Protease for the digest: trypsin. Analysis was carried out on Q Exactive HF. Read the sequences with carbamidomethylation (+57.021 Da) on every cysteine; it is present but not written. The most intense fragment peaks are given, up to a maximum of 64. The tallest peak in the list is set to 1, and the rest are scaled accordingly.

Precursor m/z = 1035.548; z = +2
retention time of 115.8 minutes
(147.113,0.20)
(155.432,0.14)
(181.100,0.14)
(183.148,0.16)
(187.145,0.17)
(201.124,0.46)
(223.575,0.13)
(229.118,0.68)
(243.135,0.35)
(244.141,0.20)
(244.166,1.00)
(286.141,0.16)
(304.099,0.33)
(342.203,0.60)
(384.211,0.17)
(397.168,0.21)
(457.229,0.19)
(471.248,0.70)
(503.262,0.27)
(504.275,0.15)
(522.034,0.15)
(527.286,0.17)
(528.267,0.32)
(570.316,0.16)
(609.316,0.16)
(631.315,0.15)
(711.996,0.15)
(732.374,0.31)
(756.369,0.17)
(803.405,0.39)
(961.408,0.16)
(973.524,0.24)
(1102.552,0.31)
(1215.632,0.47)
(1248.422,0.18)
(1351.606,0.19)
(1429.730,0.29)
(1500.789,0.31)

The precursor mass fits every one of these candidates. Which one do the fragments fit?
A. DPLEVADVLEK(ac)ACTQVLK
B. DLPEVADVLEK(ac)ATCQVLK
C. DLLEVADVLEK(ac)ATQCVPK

Choice C, DLLEVADVLEK(ac)ATQCVPK.

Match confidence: secure
Identified fragments:
y1: 147.113
y2: 244.166
y4: 503.262
y5: 631.315
y6: 732.374
y7: 803.405
y8: 973.524
y9: 1102.552
y10: 1215.632
y12: 1429.730
y13: 1500.789
b2: 229.118
b3: 342.203
b4: 471.248
b5: 570.316
b7: 756.369
a2: 201.124
int(LE): 243.135
int(VAD): 286.141
int(DVLE): 457.229